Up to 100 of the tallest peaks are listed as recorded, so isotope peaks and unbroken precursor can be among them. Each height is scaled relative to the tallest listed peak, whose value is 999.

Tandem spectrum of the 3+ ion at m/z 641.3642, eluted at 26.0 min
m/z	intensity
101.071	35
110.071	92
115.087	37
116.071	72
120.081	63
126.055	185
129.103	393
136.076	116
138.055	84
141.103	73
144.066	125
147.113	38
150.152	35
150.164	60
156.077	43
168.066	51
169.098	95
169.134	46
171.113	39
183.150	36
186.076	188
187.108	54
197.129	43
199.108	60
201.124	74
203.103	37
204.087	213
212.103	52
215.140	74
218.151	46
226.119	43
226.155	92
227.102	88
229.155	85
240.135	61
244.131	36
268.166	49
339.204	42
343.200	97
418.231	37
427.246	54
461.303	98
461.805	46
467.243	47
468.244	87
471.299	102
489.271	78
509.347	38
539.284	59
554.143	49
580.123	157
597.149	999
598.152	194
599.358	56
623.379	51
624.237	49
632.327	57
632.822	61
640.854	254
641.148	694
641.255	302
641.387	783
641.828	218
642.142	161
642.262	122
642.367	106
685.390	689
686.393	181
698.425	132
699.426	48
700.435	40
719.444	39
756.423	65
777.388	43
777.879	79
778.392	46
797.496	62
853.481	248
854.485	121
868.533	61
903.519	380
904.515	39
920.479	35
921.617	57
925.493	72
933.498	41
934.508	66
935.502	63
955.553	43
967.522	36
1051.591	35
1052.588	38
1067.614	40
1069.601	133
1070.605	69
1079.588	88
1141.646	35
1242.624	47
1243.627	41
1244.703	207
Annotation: 685.390: y(7), 129.103: y(1)-18, 853.481: y(9), 686.393: y(7) 13C, 1069.601: b(11), 698.425: b(7), 854.485: y(9) 13C, 471.299: b(5), 343.200: y(7)^2+, 468.244: int PVAAE, 489.271: y(5), 201.124: y(2)-17, 1070.605: b(11) 13C, 756.423: y(8), 797.496: b(8), 868.533: b(9), 539.284: int PVAAEA, 599.358: b(6), 427.246: y(9)^2+, 268.166: int APV, 699.426: b(7) 13C, 218.151: y(2), 226.119: int TAA-18, 955.553: b(10), 339.204: int APVA, 700.435: b(7) 13C2, 147.113: y(1), 1052.588: b(11)-17, 418.231: y(4), 244.131: int TAA, 967.522: y(10), 1051.591: b(11)-18, 101.071: Imm-Q
Match: VKTAAQVVASNPAPVAAEAK (confidence 99%)
Modified residues: none
Elemental formula: C84H144N24O27
Calculated mass: 1921.0633 Da
Precursor mass error: +3.9 ppm
Matched intensity: 29%
Backbone bonds with an ion: 13 of 19
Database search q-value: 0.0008
Precursor neutral mass: 1921.071 Da

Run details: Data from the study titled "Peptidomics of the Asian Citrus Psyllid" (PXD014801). The sample material stems from Diaphorina citri. The analysis was done without digesting the sample with a protease. The mass spectrometer used for acquisition was Orbitrap Fusion Lumos.